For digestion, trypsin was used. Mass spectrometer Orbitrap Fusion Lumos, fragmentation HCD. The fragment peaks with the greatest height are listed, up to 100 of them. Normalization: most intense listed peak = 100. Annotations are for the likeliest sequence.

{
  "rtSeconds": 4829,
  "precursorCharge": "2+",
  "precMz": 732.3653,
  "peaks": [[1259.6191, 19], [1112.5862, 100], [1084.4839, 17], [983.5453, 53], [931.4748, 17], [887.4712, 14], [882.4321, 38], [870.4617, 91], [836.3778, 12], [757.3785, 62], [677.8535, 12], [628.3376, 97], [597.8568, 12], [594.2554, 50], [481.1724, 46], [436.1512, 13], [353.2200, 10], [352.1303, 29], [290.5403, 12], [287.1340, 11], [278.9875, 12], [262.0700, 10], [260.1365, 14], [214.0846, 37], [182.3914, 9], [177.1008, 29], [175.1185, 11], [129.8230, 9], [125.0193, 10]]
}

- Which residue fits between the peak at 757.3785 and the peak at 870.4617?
  It works out to 113.0832, which fits leucine or isoleucine (L/I) (residue mass 113.0841).

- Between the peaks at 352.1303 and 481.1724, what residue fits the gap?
  It works out to 129.0421, which fits glutamate (E) (residue mass 129.0426).

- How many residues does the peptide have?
  Residue count: 11.

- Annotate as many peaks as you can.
  y1 175.1185 | a1 177.1008 | y2-NH3 287.1340 | b2 352.1303 | b3 481.1724 | b4 594.2554 | y5 628.3376 | y6 757.3785 | b6 836.3778 | y7 870.4617 | y8 983.5453 | y9 1112.5862 | y10 1259.6191

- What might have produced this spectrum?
  (+57.02)-FM(+15.99)ELLEPLNER, 0.90

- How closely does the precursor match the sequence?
  m/z (calc) = 732.3636; error = +2.3 ppm.